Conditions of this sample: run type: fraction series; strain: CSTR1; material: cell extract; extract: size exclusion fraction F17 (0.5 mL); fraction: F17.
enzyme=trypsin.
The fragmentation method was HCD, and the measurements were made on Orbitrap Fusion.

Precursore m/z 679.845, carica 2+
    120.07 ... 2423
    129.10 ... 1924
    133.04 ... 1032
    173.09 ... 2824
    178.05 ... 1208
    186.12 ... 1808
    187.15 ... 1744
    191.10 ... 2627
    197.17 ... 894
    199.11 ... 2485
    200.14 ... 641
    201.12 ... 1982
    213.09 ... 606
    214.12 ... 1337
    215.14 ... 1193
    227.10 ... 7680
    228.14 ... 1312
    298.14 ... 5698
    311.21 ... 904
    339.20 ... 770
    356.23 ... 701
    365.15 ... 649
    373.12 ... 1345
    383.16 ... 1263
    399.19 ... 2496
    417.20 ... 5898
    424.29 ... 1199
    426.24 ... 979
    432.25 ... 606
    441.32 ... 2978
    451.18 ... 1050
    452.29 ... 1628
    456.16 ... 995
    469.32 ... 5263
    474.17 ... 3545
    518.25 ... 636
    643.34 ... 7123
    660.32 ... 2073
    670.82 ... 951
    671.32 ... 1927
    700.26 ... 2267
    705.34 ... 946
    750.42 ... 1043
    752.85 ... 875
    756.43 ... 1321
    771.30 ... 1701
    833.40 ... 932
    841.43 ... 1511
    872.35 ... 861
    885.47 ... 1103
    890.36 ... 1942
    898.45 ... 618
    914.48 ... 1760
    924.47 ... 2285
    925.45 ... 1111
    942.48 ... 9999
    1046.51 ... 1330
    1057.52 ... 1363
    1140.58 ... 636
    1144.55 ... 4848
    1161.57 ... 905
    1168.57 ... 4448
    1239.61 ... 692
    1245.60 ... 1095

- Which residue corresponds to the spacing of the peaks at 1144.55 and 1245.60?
  The residue matching the gap of 101.05 is threonine (T), residue mass 101.05.

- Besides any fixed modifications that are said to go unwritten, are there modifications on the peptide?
  No reportable modification.

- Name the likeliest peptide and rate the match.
  ITSGDEIPIEER
ID confidence: 0.99

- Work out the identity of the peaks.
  {"187.15": "a(2)", "215.14": "b(2)", "643.34": "y(5)", "756.43": "y(6)", "885.47": "y(7)", "1057.52": "y(9)", "1144.55": "y(10)", "1245.60": "y(11)"}

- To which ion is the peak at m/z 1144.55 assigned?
  For m/z 1144.55, the assignment is y(10): the last 10 residues (SGDEIPIEER), charge 1+.